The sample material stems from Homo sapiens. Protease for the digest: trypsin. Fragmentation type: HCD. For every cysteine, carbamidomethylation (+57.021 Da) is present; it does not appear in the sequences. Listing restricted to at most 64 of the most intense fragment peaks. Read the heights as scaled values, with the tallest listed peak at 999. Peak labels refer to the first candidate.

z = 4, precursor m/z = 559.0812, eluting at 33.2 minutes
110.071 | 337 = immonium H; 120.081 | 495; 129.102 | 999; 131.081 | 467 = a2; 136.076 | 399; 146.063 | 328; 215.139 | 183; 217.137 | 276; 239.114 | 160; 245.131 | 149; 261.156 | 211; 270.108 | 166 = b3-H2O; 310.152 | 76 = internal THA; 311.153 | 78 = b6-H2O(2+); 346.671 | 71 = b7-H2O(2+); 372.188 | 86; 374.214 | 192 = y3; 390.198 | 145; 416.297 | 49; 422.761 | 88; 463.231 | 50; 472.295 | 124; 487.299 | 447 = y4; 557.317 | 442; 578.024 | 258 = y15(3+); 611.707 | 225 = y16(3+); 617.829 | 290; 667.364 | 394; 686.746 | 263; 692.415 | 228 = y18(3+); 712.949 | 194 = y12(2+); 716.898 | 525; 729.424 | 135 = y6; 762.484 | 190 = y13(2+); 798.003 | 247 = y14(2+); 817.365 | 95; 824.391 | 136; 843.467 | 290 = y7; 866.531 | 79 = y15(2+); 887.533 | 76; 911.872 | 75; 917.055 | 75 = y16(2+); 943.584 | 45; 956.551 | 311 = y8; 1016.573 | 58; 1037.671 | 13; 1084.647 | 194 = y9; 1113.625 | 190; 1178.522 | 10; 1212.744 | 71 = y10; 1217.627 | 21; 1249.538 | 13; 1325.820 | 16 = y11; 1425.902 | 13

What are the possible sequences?
- GTEITHAVVIKKLNEILQAR (prob. 99%)